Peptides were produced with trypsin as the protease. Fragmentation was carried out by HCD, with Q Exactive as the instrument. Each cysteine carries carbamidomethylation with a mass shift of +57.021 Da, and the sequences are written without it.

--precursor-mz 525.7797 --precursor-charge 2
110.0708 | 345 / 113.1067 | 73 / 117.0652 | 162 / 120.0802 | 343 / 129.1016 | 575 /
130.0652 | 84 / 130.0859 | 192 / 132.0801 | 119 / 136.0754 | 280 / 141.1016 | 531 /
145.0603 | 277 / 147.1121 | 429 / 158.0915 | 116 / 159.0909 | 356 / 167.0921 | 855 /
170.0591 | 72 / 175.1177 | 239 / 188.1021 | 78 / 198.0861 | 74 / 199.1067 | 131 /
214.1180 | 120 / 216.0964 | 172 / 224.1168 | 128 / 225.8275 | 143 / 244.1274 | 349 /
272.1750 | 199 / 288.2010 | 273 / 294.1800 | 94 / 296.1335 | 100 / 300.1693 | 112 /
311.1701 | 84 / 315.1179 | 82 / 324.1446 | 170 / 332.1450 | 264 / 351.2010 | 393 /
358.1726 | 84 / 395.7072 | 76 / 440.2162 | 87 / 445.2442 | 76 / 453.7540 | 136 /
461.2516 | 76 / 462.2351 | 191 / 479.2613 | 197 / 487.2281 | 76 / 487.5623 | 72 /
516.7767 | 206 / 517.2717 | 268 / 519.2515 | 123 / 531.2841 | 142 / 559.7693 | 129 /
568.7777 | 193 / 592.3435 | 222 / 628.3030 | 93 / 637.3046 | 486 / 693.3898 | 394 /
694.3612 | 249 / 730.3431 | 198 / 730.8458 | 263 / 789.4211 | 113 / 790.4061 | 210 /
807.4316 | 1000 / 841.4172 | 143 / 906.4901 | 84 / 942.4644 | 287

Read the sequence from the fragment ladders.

Converting the precursor at m/z 525.7797 (2+) to neutral mass gives 1049.545 Da.

y series, reading in from the C-terminus, initial value water plus a proton (19.018):
y1 147.1121: +128.0943 = K
y2 294.1800: +147.0679 = F
y3 351.2010: +57.0210 = G
y4 479.2613: +128.0603 = Q
y5 592.3435: +113.0822 = L/I
y6 693.3898: +101.0463 = T
y7 807.4316: +114.0418 = N
Beyond the last y ion, up to the whole peptide (MH+): 243.12 = possibly D + K, or G + W, or R + S (order not shown)

b series read N-terminus first; origin at a proton (1.007):
b2 145.0603: +144.0530 = possibly G + S (order not shown)
b3 244.1274: +99.0671 = V
b4 358.1726: +114.0452 = N

From these steps alone: [144.0530]VNTLQGFK. L stands for leucine or isoleucine, which have the same mass.

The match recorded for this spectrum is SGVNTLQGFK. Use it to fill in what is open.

144.0530: SG, 144.053 by calculation
Total: 1049.551 Da calculated, 1049.545 Da from the precursor.

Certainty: 99%
Fragment assignments: 117.0652 (a2), 120.0802 (immonium F), 129.1016 (y1-H2O), 130.0859 (y1-NH3), 145.0603 (b2), 147.1121 (y1), 244.1274 (b3), 294.1800 (y2), 351.2010 (y3), 358.1726 (b4), 395.7072 (y7-NH3^2+), 445.2442 (y8-NH3^2+), 453.7540 (y8^2+), 461.2516 (y4-H2O), 462.2351 (y4-NH3), 479.2613 (y4), 516.7767 (parent-H2O^2+), 517.2717 (parent-NH3^2+), 592.3435 (y5), 693.3898 (y6), 789.4211 (y7-H2O), 790.4061 (y7-NH3), 807.4316 (y7)